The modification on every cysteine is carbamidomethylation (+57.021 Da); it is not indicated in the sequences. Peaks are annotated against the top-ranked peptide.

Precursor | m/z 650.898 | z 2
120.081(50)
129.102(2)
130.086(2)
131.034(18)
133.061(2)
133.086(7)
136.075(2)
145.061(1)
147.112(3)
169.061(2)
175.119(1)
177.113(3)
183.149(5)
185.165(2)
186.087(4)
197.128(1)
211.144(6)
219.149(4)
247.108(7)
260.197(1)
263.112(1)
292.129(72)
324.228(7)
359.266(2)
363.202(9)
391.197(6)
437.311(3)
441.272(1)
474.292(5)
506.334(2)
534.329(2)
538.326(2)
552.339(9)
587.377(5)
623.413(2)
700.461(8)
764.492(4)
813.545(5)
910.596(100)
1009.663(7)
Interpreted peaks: 147.112 = y(1), 260.197 = y(2), 359.266 = y(3), 474.292 = y(4), 587.377 = y(5), 700.461 = y(6), 813.545 = y(7), 910.596 = y(8), 1009.663 = y(9), 145.061 = b(2), 292.129 = b(3), 391.197 = b(4), 129.102 = y(1)-H2O, 130.086 = y(1)-NH3, 363.202 = a(4), 183.149 = int. PL-CO, 197.128 = int. VP, 211.144 = int. PL, 324.228 = int. PLL, 437.311 = int. PLLI, 441.272 = int. LIDV, 552.339 = int. PLLID, 120.081 = Imm-F
Top candidate: SGFVPLLIDVLK
Confidence in the match: secure, 99%
Competing matches: none
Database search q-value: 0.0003 | Precursor neutral mass: 1299.781 Da

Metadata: organism=Arabidopsis thaliana. Conditions of this sample: strain: Col-0; material: root; treatment: biotin 150 µM, 1 h; extract: streptavidin pull-down of biotinylated proteins. Enzyme used for proteolysis: trypsin. Mass spectrometer: Q Exactive HF. The peak lists were processed by MaxQuant, which moves fragments of known charge to their 1+ m/z.